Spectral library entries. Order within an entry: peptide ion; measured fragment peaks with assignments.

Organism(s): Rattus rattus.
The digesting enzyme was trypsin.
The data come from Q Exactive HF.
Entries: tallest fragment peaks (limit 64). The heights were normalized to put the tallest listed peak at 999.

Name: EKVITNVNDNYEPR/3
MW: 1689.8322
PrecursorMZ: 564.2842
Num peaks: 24
129.102 445
136.071 22
136.076 246 immonium Y
175.119 239 y_1
210.416 84
213.159 127 VI internal
222.124 93
237.929 88
240.134 346 b_2-18
255.146 259 y_2-17
259.015 94
272.172 999 y_2
339.206 119 b_3-18
344.124 103 NDN internal
355.161 90
357.213 130 b_3
401.216 105 y_3
408.987 94
423.362 87
678.326 278 y_5
759.858 109
793.355 162 y_6
890.360 103 y_7-17
907.399 117 y_7
Confidence: firm, 99%

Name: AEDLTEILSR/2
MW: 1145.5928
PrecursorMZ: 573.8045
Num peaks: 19
84.045 208 immonium E-18
84.081 252
86.097 999 immonium L/I
88.526 187
92.510 190
102.055 535 immonium E
102.059 30
120.081 422
133.908 176
173.092 986 a_2
175.119 360 y_1
201.087 435 b_2
231.098 234 TE internal
316.113 465 b_3
488.318 273 y_4
699.172 220
703.199 241
718.410 570 y_6
946.520 251 y_8
Confidence: firm, 99%

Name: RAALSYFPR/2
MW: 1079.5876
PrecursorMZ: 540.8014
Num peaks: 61
78.005 41
81.956 45
84.045 113
84.081 347
86.097 476 immonium L/I
88.040 52
88.077 65
102.056 54
110.071 209
112.087 224 immonium R-17
115.087 140
116.071 48
120.081 513 immonium F
129.066 80
129.102 999
136.076 490 immonium Y
140.082 150
141.103 86
149.486 44
155.082 51
157.097 80
157.108 96 y_1-18
157.132 47
158.092 96 y_1-17
169.097 68
175.120 300 y_1
183.111 56 LS-18 internal
183.124 124
201.124 106 LS internal
211.119 49 b_2-17
212.140 61
228.134 78
235.143 67
240.134 68
251.103 59 SY internal
255.145 404 y_2-17
272.171 140 y_2
273.060 46
275.139 46
292.166 105
300.538 43
316.116 69
364.190 51
375.224 53
402.213 55 y_3-17
468.770 53
499.296 125 b_5
532.287 343 p-17^2
617.340 59
634.365 124 a_6
645.328 53 b_6-17
662.358 161 b_6
706.341 46
764.400 59 y_6-18
781.440 255
782.425 67 y_6
809.431 102 b_7
853.447 131 y_7
924.485 142 y_8
1020.191 51
1021.539 71
Confidence: firm, 99%

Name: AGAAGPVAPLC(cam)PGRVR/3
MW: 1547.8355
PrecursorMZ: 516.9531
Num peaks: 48
110.071 135
115.087 61
120.081 301
127.087 363 GP-28 internal
129.066 469 b_2
129.102 374
136.075 137
155.081 797 GP internal
169.133 447 PV-28 internal
171.112 91 VA internal
175.119 280 y_1
183.149 140 PL-28 internal
186.087 96
197.128 313 PV internal
200.103 704 b_3
211.144 115 PL internal
212.103 134
226.118 231 AGP internal
226.155 100
229.128 120
243.146 73
244.164 64
254.150 179 GPV internal
257.113 32
257.125 148 GAAG internal
268.166 80 PVA internal
297.156 82 AAGP internal
300.165 95
325.185 73 AGPV internal
326.033 74
371.177 108 PLC(cam) internal
469.256 108 y_8-17^2
477.770 999 y_8^2
513.287 765 y_9^2
562.825 163 y_10^2
567.338 125 y_5-17
584.364 219 y_5
611.351 338 y_11^2
611.845 162
639.857 570 y_12^2
675.376 187 y_13^2
744.383 79
912.505 86
937.508 270 y_8-17
937.613 18
954.529 311 y_8
1025.564 109 y_9
1232.279 77
Confidence: firm, 99%

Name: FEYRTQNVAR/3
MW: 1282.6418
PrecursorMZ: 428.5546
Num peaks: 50
97.244 30
98.985 234
102.055 55 immonium E
103.054 44
110.072 84
112.087 37 immonium R-17
114.592 22
115.087 45
116.071 54
120.081 999 immonium F
129.102 79
136.076 132 immonium Y
137.081 26 immonium Y 13C
137.936 21
140.752 23
143.118 39
158.093 29 y_1-17
167.055 39
175.119 159 y_1
186.091 56
201.124 38
202.279 28
208.953 90
229.130 25 y_2-17
246.156 27 y_2
247.768 22
249.124 104 a_2
277.118 25 b_2
303.145 36
308.879 39
326.885 29
341.017 38
347.915 25
359.028 231
396.569 24
422.739 26 y_7^2
432.216 32
459.264 52 y_4
504.273 238 y_8^2
559.797 28 y_9-18^2
560.274 29 y_9-17^2
568.792 71 y_9^2
570.296 26 y_5-17
586.294 41
602.133 25
663.320 36
683.856 33
688.370 67 y_6
765.568 29
792.355 33
Confidence: firm, 99%